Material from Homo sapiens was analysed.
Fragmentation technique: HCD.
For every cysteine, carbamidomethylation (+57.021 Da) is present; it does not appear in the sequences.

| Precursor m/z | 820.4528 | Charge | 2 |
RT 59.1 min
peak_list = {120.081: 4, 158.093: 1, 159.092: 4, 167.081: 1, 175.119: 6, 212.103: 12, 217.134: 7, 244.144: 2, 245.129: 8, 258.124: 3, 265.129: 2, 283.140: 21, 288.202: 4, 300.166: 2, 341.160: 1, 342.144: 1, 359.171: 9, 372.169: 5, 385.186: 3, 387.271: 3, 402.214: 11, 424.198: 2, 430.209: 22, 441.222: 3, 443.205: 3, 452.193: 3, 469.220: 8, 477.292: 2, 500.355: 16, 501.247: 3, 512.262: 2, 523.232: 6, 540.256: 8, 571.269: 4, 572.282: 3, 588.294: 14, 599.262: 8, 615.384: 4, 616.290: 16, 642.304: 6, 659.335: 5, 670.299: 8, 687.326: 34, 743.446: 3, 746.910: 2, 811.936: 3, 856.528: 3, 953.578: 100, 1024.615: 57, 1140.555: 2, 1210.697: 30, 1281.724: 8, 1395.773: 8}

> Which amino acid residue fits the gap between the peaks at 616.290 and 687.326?
For a gap of 71.036, the match is alanine (A), with residue mass 71.037.

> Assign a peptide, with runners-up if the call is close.
FPNAWAPLQDLVIR [high, 99%]

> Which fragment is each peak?
175.119 y1
288.202 y2
387.271 y3
500.355 y4
615.384 y5
743.446 y6
856.528 y7
953.578 y8
477.292 y8^2
1024.615 y9
1210.697 y10
1281.724 y11
1395.773 y12
746.910 y13^2
245.129 b2
359.171 b3
430.209 b4
616.290 b5
687.326 b6
1140.555 b10
158.093 y1-NH3
341.160 b3-H2O
342.144 b3-NH3
599.262 b5-NH3
670.299 b6-NH3
217.134 a2
402.214 a4
588.294 a5
659.335 a6
811.936 precursor-NH3^2
212.103 internal PN
258.124 internal AW
283.140 internal PNA
372.169 internal NAW
443.205 internal NAWA
469.220 internal PNAW
540.256 internal PNAWA
120.081 Imm-F
159.092 Imm-W

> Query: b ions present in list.
b2, b3, b4, b5, b6 and b10.

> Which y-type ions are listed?
y1, y2, y3, y4, y5, y6, y7, y8, y9, y10, y11, y12 and y13.

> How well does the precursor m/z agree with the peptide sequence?
Error in ppm: +1.7 (calculated m/z 820.4514).

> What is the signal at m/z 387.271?
That peak, m/z 387.271, is y3: the last 3 residues (VIR), charge 1+.